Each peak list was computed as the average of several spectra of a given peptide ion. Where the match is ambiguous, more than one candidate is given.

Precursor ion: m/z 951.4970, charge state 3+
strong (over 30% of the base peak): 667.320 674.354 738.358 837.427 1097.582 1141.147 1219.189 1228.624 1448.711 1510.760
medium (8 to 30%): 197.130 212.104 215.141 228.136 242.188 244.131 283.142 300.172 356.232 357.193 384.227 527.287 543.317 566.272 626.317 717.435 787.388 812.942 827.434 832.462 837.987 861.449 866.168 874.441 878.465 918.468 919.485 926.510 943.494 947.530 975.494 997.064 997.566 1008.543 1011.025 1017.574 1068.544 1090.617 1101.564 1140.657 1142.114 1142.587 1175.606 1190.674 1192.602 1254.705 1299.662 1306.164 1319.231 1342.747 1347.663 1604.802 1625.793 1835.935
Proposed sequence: IKNLTFN(deam)GKPIDPNAMFLVATNNYR, 99%
PTMs: deamidation on N7 | Elemental formula: C129H202N34O37S | Theoretical neutral mass: 2851.4691 Da | Explained intensity: 51% | Residues whose order the peaks leave open: I1-K2, T5-F6, G8-K9, P10-I11, P13-N14, F17-L18, N22-R25
Peak identities:
m/z 566.27: y4
m/z 667.32: y5
m/z 738.36: y6
m/z 837.43: y7
m/z 1097.58: y9
m/z 1228.62: y10
m/z 1299.66: y11
m/z 1510.76: y13
m/z 1625.79: y14
m/z 1835.94: y16
m/z 918.47: y16^2
m/z 1011.03: y18^2
m/z 1068.54: y19^2
m/z 1192.60: y21^2
m/z 1306.16: y23^2
m/z 242.19: b2
m/z 356.23: b3
m/z 717.44: b6
m/z 832.46: b7
m/z 1017.57: b9
m/z 1342.75: b12
m/z 812.94: b15^2
m/z 878.47: b16^2
m/z 1008.54: b18^2
m/z 943.49: b17-NH3^2
m/z 197.13: int LT-H2O
m/z 212.10: int PN
m/z 215.14: int LT
m/z 228.14: int NL
m/z 283.14: int PNA

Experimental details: This sample is of Escherichia coli origin. Spectra were acquired by HCD fragmentation.